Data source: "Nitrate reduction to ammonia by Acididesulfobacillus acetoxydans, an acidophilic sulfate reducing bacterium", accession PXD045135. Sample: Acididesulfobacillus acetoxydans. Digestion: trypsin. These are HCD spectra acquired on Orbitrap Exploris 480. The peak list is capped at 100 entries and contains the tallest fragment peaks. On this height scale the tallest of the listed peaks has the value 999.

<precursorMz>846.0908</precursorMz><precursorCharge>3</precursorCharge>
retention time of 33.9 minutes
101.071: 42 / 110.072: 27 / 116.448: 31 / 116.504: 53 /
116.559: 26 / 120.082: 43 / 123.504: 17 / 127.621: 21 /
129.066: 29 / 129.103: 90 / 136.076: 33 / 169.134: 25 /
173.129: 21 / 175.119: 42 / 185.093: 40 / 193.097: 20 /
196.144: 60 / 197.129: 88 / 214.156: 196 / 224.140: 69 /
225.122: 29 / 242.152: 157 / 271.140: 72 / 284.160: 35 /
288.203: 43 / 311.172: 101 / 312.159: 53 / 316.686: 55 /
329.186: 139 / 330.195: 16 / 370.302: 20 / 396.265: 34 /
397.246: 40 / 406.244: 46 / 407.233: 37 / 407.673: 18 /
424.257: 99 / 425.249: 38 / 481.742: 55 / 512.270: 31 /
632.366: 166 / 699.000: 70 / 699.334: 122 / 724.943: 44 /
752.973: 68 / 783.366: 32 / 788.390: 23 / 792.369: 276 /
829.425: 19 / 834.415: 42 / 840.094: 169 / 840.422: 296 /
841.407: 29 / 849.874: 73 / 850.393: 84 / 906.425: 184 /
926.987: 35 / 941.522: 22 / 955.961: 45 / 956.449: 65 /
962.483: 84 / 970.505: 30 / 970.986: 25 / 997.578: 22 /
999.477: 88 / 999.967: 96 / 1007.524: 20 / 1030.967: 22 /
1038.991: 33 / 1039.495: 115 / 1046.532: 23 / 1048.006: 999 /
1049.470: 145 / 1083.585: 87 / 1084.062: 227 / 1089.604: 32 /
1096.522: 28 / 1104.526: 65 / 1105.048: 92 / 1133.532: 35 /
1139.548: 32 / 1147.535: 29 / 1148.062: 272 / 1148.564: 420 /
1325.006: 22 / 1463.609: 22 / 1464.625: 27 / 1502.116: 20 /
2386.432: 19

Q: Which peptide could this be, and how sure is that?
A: QLSLPSVLDGTNFSDQSDFRPGR
Confidence in the match: 0.99

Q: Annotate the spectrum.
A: {"175.12": "y(1)", "632.37": "y(5)", "316.69": "y(5)++", "834.42": "y(7)", "962.48": "y(8)", "481.74": "y(8)++", "792.37": "y(14)++", "849.87": "y(15)++", "906.43": "y(16)++", "955.96": "y(17)++", "999.48": "y(18)++", "1048.01": "y(19)++", "1148.06": "y(21)++", "242.15": "b(2)", "329.19": "b(3)", "1104.53": "b(20)++", "1147.54": "y(10)-NH3", "783.37": "y(14)-H2O++", "1038.99": "y(19)-H2O++", "1039.50": "y(19)-NH3++", "1139.55": "y(21)-NH3++", "224.14": "b(2)-H2O", "225.12": "b(2)-NH3", "311.17": "b(3)-H2O", "312.16": "b(3)-NH3", "424.26": "b(4)-H2O", "425.25": "b(4)-NH3", "101.07": "a(1)", "214.16": "a(2)", "840.09": "precursor-H2O+++", "840.42": "precursor-NH3+++", "185.09": "PS internal", "284.16": "PSV internal", "397.25": "LPSV internal", "120.08": "F immonium", "1148.56": "y(21)++ 13C"}

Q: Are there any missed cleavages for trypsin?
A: There are none.

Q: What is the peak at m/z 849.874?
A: Ion: y(15)++. m/z: 849.874. Corresponds to the last 15 residues (DGTNFSDQSDFRPGR), charge 2+.